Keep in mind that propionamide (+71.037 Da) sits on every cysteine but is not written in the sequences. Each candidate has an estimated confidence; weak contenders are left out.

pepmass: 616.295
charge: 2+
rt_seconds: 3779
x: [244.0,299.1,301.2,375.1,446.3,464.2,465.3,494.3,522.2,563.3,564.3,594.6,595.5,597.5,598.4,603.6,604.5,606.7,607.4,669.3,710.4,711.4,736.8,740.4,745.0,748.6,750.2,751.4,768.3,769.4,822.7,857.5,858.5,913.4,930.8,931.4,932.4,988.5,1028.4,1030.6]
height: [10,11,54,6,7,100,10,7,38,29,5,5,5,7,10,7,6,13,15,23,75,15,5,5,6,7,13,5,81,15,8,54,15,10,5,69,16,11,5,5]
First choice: AGDMFFVYPGK, probability 0.99
Elemental formula: C59H82N12O15S
Matched intensity: 84%
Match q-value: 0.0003
Protein match: Glycoside hydrolase 123 catalytic domain-containing protein (CD630_25470, Q182N4)
Residues: 489-499
Order taken from the database: A1-D3, G10-K11
Labelled peaks: b3 (244.0), y3 (301.2), b4 (375.1), y4-H2O (446.3), y4 (464.2), y4 isotope (465.3), b5 (522.2), y5 (563.3), y5 isotope (564.3), precursor-H2O++ (607.4), b6 (669.3), y6 (710.4), y6 isotope (711.4), a7 (740.4), b7 (768.3), b7 isotope (769.4), y7 (857.5), y7 isotope (858.5), b8-H2O (913.4), b8 (931.4), b8 isotope (932.4), y8 (988.5), b9 (1028.4)

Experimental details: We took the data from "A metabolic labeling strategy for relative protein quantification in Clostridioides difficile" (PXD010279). The sample was sourced from Clostridioides difficile 630. The study establishes 15N metabolic labeling for relative protein quantification in Clostridioides difficile 630Δerm. Cytosolic proteomes of cells grown in complex medium (BHI) and two minimal media (CDMM, CDCM), harvested in late exponential and early stationary phase in biological triplicates, were spiked with a 15N-labelled heavy standard and compared with label-free quantification (NSAF, LFQ). Sample conditions: strain: 630Δerm; material: cells; extract: cytosolic protein fraction; medium: brain heart infusion (BHI) complex medium; time: late exponential phase; internal standard: 15N-labelled cells grown on 15N-CDCM. Enzyme used for proteolysis: trypsin. Measured on LTQ Orbitrap Velos (CID). The fragment scans are low resolution (about ±0.5 m/z).